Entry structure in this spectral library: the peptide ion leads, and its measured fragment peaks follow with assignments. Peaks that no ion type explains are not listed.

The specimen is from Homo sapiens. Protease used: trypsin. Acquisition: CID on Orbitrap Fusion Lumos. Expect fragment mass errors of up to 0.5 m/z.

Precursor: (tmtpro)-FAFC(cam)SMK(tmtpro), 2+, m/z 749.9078
451.4 100 y1
669.5 33 y3
741.0 76 prec-H2O^2
829.4 14 y4
830.5 23 b4
976.6 30 y5
1047.6 19 y6
1048.6 67 b6
1049.5 9 b6 M+1
How sure: 95%

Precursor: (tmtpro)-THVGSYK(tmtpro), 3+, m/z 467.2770
272.3 44 b2^2
307.8 11 y2^2
321.8 31 b3^2
350.4 46 b4^2
370.9 8 y4-H2O^2
379.9 7 y4^2
384.8 37 b5-H2O^2
393.8 24 b5^2
406.4 16 b1
420.4 25 y5-H2O^2
429.4 26 y5^2
451.4 61 y1
461.5 100 prec-H2O^3
525.4 6 b2-H2O
543.4 94 b2
544.4 17 b2 M+1
614.5 34 y2
615.5 7 y2 M+1
701.5 23 y3
702.5 6 y3 M+1
740.6 7 y4-H2O
758.5 68 y4
759.5 20 y4 M+1
How sure: 99%

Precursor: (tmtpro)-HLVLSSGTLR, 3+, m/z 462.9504
278.3 23 b2^2
327.8 64 b3^2
371.2 25 y3-H2O
384.3 29 b4^2
442.4 29 b1
446.2 100 y4
457.0 41 prec-H2O^3
733.5 52 y7
734.5 18 y7 M+1
How sure: 90%

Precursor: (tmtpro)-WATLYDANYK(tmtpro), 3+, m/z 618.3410
451.4 100 y1
452.4 22 y1 M+1
470.3 12 b5^2
527.9 15 b6^2
562.3 13 b2
563.4 36 b7^2
612.7 12 prec-H2O^3
614.5 10 y2
645.5 39 b3-H2O
701.9 30 b9^2
711.5 19 y3-NH3
728.7 26 y3
776.4 19 b4
782.5 10 y4-NH3
How sure: 99%